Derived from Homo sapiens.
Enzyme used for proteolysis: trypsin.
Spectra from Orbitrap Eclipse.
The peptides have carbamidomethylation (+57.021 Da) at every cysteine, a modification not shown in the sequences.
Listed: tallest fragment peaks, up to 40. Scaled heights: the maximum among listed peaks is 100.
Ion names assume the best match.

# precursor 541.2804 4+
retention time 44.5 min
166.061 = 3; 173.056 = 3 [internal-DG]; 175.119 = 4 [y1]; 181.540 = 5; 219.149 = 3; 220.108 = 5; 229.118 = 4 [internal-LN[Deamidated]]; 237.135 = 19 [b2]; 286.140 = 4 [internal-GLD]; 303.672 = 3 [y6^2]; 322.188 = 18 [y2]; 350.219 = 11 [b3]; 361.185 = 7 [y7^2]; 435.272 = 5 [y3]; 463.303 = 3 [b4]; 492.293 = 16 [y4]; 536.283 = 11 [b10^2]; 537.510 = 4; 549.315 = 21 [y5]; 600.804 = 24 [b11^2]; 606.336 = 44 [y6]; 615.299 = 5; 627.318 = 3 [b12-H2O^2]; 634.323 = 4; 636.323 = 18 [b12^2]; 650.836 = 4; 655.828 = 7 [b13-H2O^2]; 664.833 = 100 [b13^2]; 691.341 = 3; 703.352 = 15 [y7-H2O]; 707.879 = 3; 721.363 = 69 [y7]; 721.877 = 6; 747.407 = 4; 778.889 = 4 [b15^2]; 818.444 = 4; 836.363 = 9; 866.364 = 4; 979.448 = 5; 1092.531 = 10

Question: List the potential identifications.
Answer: VHLLN[Deamidated]AHGLDEAGIDGGGIFR - probable